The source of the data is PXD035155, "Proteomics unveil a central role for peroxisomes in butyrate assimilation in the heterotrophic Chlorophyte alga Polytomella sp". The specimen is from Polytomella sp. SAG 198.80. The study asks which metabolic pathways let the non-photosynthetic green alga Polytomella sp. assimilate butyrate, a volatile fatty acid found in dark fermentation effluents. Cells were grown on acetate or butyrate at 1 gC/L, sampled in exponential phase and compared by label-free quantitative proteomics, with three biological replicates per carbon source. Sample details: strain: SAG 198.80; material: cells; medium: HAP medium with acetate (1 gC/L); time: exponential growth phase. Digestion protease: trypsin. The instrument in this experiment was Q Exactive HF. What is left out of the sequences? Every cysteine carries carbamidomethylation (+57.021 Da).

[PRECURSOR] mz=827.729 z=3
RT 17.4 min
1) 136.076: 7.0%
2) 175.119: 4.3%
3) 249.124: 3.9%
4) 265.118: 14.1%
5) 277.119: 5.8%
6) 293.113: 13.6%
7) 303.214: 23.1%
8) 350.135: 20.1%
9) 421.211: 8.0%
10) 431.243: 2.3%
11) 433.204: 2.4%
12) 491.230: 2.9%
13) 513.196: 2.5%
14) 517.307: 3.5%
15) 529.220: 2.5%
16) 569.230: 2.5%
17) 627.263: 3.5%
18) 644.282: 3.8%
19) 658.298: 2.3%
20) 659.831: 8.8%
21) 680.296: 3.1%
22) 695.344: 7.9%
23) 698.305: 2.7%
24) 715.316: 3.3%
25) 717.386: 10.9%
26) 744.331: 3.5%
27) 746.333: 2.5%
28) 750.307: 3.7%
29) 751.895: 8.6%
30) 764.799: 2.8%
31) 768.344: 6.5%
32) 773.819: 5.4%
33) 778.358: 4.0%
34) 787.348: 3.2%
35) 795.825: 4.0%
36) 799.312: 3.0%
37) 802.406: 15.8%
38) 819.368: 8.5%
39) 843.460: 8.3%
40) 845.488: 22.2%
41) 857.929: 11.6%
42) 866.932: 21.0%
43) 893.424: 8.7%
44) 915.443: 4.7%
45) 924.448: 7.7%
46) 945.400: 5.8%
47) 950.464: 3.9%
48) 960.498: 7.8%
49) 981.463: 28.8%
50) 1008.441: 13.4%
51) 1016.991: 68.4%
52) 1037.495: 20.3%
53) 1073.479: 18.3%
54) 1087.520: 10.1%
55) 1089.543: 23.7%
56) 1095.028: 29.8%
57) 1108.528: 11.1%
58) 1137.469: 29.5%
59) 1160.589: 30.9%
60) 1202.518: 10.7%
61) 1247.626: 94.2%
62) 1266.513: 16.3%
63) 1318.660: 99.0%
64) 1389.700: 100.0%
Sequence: YEGVANDETLAASAEDKAEVDKR [very strong]
PTMs: none
Formula: C103H165N29O42
Share of listed intensity explained: 73%
Protein match: RRM domain-containing protein (PPAR00522_LOCUS6589, A0A7S0YDF2)
Position in protein: 36-58
Measured neutral mass: 2480.165 Da
Residues the ladder does not order: Y1-E2, A18-E19, V20-D21
Annotation: 175.119 -> y1, 303.214 -> y2, 517.307 -> y4, 717.386 -> y6, 845.488 -> y7, 960.498 -> y8, 1089.543 -> y9, 1160.589 -> y10, 1247.626 -> y11, 1318.660 -> y12, 659.831 -> y12^2+, 1389.700 -> y13, 695.344 -> y13^2+, 751.895 -> y14^2+, 802.406 -> y15^2+, 866.932 -> y16^2+, 924.448 -> y17^2+, 981.463 -> y18^2+, 1016.991 -> y19^2+, 1095.028 -> y21^2+, 293.113 -> b2, 350.135 -> b3, 857.929 -> y16-H2O^2+, 915.443 -> y17-H2O^2+, 265.118 -> a2, 136.076 -> immonium Y